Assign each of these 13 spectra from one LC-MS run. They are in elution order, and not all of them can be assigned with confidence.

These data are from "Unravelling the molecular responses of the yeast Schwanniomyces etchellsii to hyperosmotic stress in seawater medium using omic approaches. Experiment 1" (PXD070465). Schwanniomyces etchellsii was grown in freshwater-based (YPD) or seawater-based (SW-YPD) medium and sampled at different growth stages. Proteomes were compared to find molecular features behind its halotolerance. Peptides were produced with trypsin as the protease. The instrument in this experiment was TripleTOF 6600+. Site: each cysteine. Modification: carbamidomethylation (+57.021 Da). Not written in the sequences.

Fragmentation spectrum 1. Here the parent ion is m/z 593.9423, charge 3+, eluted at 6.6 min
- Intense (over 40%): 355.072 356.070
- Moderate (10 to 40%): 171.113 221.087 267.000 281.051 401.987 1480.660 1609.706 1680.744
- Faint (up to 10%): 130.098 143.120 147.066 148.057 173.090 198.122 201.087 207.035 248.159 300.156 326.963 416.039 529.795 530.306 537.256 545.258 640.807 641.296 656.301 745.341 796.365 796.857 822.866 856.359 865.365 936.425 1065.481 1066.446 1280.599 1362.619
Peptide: VAEAESKEAEEETETK
Probability: 90%
Lower-ranked matches: nothing close
What each peak is: a2 = 143.120, b2 = 171.113, y2 = 248.159, b3 = 300.156, y11(2+) = 640.807, y14-18(2+) = 796.365, y14-17(2+) = 796.857, y7 = 865.365, y8 = 936.425, y11 = 1280.599, y13 = 1480.660, y14 = 1609.706, y15 = 1680.744

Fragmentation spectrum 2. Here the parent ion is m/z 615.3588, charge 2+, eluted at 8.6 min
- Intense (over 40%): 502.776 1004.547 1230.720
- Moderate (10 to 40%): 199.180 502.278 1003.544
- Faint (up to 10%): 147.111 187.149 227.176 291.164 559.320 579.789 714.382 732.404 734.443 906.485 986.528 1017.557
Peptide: IIPGDKTTISGK
Probability: 90%
Lower-ranked matches: nothing close
What each peak is: y1 = 147.111, a2 = 199.180, b2 = 227.176, y3 = 291.164, y10(2+) = 502.278, y7 = 734.443, y9 = 906.485, y10-17 = 986.528, y10 = 1003.544

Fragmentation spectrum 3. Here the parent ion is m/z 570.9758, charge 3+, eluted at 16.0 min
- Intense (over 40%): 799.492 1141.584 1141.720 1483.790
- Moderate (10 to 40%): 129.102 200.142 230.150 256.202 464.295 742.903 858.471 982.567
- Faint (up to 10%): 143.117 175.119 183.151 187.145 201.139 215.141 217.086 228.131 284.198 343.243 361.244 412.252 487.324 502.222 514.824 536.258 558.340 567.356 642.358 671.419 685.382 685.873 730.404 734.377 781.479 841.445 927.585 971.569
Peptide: NINSGDKPVDLQLAAR
Probability: 90%
Lower-ranked matches: nothing close
What each peak is: y1 = 175.119, a2 = 200.142, b2 = 228.131, y5 = 558.340, y6 = 671.419, y13(2+) = 685.382, y9 = 982.567, y14 = 1483.790

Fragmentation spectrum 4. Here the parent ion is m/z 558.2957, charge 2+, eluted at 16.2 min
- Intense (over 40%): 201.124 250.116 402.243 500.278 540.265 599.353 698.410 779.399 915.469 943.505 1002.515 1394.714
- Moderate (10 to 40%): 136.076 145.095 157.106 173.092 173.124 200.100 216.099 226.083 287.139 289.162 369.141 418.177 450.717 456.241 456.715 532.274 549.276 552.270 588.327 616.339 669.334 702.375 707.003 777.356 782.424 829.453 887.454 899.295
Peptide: TANMVVEVPR
Probability: 99%
Lower-ranked matches: nothing close
What each peak is: a2 = 145.095, b2 = 173.092, b3 = 287.139, b4 = 418.177, y4 = 500.278, y5 = 599.353, y6 = 698.410, y7 = 829.453, y8 = 943.505

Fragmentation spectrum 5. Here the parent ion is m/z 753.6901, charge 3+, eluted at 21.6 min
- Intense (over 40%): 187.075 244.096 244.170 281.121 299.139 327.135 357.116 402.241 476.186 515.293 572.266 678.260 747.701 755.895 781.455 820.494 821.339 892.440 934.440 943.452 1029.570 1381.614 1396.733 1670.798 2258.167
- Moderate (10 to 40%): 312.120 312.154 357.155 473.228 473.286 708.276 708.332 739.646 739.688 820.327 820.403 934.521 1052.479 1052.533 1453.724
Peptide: ADGMTICNYEGLNPHLAPGTK
Probability: 90%
Lower-ranked matches: nothing close
What each peak is: b2 = 187.075, b3 = 244.096, y4 = 402.241, y5 = 473.286, b5 = 476.186, y10-18(2+) = 515.293, p-18(3+) = 747.701, y14(2+) = 755.895, y16(2+) = 892.440, y9 = 934.521, y13 = 1396.733, y15 = 1670.798

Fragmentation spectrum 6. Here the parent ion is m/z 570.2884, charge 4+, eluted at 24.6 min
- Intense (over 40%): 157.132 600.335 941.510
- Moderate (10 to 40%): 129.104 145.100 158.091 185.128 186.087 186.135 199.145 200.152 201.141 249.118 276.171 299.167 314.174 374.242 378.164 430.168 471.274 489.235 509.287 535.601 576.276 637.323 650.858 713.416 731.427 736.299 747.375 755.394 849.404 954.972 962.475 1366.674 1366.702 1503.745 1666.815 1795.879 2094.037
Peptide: AINALEYHPLGHLLCSAGADR
Probability: 99%
Lower-ranked matches: nothing close
What each peak is: a2 = 157.132, y1-17 = 158.091, b2 = 185.128, NA internal = 186.087, b3 = 299.167, ALE internal = 314.174, y5 = 489.235, y6 = 576.276, y7 = 736.299, y8 = 849.404, y17(2+) = 954.972, y9 = 962.475, y13 = 1366.702, y14 = 1503.745, y15 = 1666.815, y16 = 1795.879, y19 = 2094.037

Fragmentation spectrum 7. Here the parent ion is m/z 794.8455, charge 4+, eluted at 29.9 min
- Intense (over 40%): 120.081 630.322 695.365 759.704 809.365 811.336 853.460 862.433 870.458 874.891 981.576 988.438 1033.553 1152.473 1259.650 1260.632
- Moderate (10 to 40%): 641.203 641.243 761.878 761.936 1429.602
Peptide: YHFEFSPEDFEMNDEPEYGSTISHLR
Probability: 60%
Lower-ranked matches: nothing close
What each peak is: immonium F = 120.081, y11(2+) = 630.322, y14(2+) = 809.365, b6 = 811.336, y8-17 = 853.460, y15(2+) = 874.891, y9 = 1033.553, b9 = 1152.473, y11 = 1259.650, y24-18(2+) = 1429.602

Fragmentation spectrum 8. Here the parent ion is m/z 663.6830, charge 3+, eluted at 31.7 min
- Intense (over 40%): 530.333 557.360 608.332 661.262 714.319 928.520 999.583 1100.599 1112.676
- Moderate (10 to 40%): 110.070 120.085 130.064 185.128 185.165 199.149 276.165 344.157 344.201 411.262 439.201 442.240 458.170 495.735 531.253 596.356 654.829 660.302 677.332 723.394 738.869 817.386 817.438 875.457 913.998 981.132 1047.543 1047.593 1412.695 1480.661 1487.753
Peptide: DAKFDHYLAEELSPLIK
Probability: 90%
Lower-ranked matches: nothing close
What each peak is: immonium H = 110.070, LSPL internal = 411.262, b7(2+) = 439.201, b8(2+) = 495.735, b9(2+) = 531.253, y5 = 557.360, b11(2+) = 660.302, b6 = 714.319, y8 = 928.520, y9 = 999.583, y10 = 1112.676

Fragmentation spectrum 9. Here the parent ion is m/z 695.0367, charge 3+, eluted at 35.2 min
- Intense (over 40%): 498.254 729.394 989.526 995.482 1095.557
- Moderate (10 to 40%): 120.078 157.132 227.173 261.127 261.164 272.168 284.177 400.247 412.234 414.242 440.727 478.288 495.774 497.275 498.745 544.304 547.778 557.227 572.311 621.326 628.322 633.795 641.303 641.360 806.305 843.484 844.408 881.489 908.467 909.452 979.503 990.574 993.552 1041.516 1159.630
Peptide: TSQHYPPIAVFITDVAAPR
Probability: 90%
Lower-ranked matches: nothing close
What each peak is: immonium F = 120.078, y2 = 272.168, y4 = 414.242, b10(2+) = 547.778, y6 = 628.322, y9 = 989.526, b9 = 995.482, y11 = 1159.630

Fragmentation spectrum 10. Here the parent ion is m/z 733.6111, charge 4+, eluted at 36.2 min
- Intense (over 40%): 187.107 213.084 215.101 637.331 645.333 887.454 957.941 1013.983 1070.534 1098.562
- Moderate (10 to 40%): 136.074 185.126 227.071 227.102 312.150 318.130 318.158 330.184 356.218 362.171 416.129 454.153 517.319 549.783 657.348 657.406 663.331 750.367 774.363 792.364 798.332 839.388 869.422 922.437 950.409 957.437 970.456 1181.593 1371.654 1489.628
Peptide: DVFTSLELIADDNGELTPVDREPGSNK
Probability: 90%
Lower-ranked matches: nothing close
What each peak is: IA internal = 185.126, a2 = 187.107, b2 = 215.101, EP internal = 227.102, y3-18 = 330.184, LEL internal = 356.218, b3 = 362.171, y10(2+) = 549.783, b6-18 = 645.333, b6 = 663.331, b7-18 = 774.363, b7 = 792.364, b8-18 = 887.454, y18(2+) = 957.437, y19(2+) = 1013.983, y20(2+) = 1070.534, y10 = 1098.562, y11-18 = 1181.593

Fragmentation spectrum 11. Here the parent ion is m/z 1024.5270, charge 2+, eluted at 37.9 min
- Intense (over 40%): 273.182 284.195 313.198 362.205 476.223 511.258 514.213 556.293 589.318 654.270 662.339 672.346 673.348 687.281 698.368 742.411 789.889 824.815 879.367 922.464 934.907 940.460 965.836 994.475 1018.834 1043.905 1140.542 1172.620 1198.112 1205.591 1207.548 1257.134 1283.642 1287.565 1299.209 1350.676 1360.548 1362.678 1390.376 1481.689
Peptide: GLLWPMPITYDVSEEVAK
Probability: 90%
Lower-ranked matches: nothing close
What each peak is: b3 = 284.195, y6 = 662.339, b6 = 698.368, y14(2+) = 789.889, y10 = 1140.542, b10 = 1172.620, y12 = 1350.676

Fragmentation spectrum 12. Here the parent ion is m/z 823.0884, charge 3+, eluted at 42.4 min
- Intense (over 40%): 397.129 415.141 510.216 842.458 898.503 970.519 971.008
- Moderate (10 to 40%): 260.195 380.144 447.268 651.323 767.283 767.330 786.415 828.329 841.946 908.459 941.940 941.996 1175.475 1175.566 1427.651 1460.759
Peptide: (pyro)-QSESLGSIIFGDRIFNSPFEIK
Probability: 90%
Lower-ranked matches: nothing close
What each peak is: y2 = 260.195, b4-18 = 397.129, b4 = 415.141, b5-18 = 510.216, y14(2+) = 841.946, y15(2+) = 898.503, y16(2+) = 941.996, y17(2+) = 970.519

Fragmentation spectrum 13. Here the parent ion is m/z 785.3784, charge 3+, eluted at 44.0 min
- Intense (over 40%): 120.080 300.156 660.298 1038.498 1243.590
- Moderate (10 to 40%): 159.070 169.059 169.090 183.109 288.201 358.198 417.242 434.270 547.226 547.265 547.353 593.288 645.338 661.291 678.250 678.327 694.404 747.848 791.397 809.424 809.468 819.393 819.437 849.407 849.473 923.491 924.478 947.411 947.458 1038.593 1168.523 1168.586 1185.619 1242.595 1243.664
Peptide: ADLQSYLSSFGFDNDFLSSLK
Probability: 90%
Lower-ranked matches: nothing close
What each peak is: immonium F = 120.080, b2-18 = 169.059, b3 = 300.156, y4-17 = 417.242, y5 = 547.353, y10(2+) = 593.288, b6-18 = 660.298, b6-17 = 661.291, y6 = 694.404, b7 = 791.397, y8 = 923.491, b9-18 = 947.458, y9 = 1038.498, y11 = 1242.595